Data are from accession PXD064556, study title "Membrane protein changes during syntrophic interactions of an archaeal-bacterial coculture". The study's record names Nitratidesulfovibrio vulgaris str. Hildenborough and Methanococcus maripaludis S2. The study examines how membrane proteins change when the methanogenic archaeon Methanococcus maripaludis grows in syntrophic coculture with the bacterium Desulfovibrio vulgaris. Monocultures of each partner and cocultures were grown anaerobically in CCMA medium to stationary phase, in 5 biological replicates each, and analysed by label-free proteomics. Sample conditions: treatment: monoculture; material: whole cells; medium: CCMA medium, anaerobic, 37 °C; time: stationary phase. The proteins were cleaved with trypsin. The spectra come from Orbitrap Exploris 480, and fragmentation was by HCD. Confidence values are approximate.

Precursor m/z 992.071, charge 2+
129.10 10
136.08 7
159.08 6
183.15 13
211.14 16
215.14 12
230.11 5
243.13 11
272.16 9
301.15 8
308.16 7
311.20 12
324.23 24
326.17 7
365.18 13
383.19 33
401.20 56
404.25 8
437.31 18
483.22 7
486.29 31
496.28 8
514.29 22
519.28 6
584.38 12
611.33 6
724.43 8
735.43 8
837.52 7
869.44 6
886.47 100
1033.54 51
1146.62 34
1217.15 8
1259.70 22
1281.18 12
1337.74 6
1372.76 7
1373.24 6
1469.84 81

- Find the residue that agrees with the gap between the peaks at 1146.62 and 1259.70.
  Peak-to-peak difference 113.08; matches leucine or isoleucine (L/I), residue mass 113.08.

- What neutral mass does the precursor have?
  1982.127 Da = 2 × (m/z − 1.00728).

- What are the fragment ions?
  129.10 -> y1-18 | 159.08 -> int(TG) | 183.15 -> int(LP-28) | 211.14 -> int(LP) | 215.14 -> a2 | 243.13 -> b2 | 272.16 -> int(ITG) | 324.23 -> int(LPI) | 326.17 -> b3-18 | 383.19 -> b4-18 | 401.20 -> b4 | 404.25 -> y4 | 437.31 -> int(LPII) | 483.22 -> int(PGNVD) | 486.29 -> a5 | 496.28 -> b5-18 | 514.29 -> b5 | 519.28 -> y5 | 584.38 -> int(PIILF) | 724.43 -> b7 | 735.43 -> y14^2 | 869.44 -> y9-17 | 886.47 -> y9 | 1033.54 -> y10 | 1146.62 -> y11 | 1259.70 -> y12 | 1469.84 -> y14

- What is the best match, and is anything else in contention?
  EITGLPIILFPGNVDGVTK
Assignment confidence: almost certain

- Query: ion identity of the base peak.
  m/z 886.47 is identified as y9, representing the last 9 residues (PGNVDGVTK), charge 1+.

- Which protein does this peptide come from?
  Geranylgeranylglyceryl phosphate synthase (MMP0007, Q6M1A9, Methanococcus maripaludis), residues 68 to 86.